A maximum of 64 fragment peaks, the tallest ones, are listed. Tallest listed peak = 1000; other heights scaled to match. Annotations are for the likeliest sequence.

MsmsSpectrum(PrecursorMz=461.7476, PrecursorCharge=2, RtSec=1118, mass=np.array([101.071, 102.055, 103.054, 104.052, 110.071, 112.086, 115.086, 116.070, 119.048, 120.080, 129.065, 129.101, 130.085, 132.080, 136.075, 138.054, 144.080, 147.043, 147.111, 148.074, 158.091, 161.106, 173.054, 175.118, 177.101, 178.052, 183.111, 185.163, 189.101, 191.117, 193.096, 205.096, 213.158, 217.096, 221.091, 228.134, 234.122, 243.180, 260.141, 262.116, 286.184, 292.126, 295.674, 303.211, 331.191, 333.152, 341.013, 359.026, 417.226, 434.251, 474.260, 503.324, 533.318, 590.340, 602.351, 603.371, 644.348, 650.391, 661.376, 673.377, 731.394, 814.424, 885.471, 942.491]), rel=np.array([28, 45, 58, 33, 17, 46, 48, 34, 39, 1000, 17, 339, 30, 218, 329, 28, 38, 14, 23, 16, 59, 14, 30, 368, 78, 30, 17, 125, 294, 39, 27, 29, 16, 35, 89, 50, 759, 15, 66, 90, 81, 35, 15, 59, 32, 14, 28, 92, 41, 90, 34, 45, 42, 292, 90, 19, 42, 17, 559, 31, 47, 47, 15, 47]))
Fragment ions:
- y1 +R, 175.118
- y2 +K, 303.211
- y3 +M, 434.251
- y4 +V, 533.318
- y5 +G, 590.340
- y5^2+, 295.674
- y6 +A, 661.376
- y6^2+, 331.191
- b2 +[+57.0215]-GF, 262.116
- b3 +A, 333.152
- y1-NH3, 158.091
- y2-NH3, 286.184
- y3-NH3, 417.226
- y6-NH3, 644.348
- a2, 234.122
- internal AG-CO, 101.071
- internal AG, 129.065
- internal AGV, 228.134
- internal MK, 260.141
- immonium M, 104.052
- immonium R-NH3, 112.086
- immonium F, 120.080
Plausible peptides:
* [+57.0215]-GFAGVMKR, fair, 70%
* other, speculative, 30%
Neutral mass: 921.481 Da

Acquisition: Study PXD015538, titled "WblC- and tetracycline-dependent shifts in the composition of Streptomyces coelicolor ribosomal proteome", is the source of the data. The sample comes from Streptomyces coelicolor A3(2). Sample conditions: strain: A3(2); material: 70S ribosome fraction; genotype: wild type; treatment: untreated. Digestion of the proteins employed trypsin. The measurements used Q Exactive as the mass spectrometer and HCD for fragmentation.